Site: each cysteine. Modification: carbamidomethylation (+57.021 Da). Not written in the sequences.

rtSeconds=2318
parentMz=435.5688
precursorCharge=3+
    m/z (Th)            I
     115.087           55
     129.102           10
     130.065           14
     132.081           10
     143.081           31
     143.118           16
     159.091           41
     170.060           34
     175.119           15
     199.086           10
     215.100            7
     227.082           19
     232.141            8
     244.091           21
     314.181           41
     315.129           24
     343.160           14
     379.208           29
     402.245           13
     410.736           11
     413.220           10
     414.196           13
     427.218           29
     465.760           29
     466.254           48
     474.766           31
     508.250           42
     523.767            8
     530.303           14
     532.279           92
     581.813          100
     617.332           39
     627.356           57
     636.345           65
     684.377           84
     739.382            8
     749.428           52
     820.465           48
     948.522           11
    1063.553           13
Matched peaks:
175.119: y_1 +R
232.141: y_2 +G
379.208: y_3 +F
508.250: y_4 +E
636.345: y_5 +K
749.428: y_6 +L
820.465: y_7 +A
410.736: y_7++
948.522: y_8 +Q
474.766: y_8++
1063.553: y_9 +D
532.279: y_9++
581.813: y_10++ +V
617.332: y_11++ +A
143.081: b_2 +AA
465.760: y_8-H2O++
466.254: y_8-NH3++
523.767: y_9-NH3++
115.087: a_2
215.100: internal VD
244.091: internal DQ
315.129: internal DQA
343.160: internal VDQ
414.196: internal AVDQ
Best match: AAVDQALKEFGR
Reliability: 0.99
Could also be: none
Theoretical neutral mass: 1303.6884 Da
Bond coverage: 11 of 11
Protein match: Peroxisomal 2,4-dienoyl-CoA reductase [(3E)-enoyl-CoA-producing] (DECR2, Q9NUI1)
Location: 95-106
Species: Homo sapiens
Neutral mass: 1303.685 Da
Order taken from the database: none
Another precursor seems to contribute: WGPQNIR (2+), giving y_3 402.245, y_4 530.303, y_5 627.356, y_6 684.377

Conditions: Origin (species): Homo sapiens. The fragments were produced by HCD.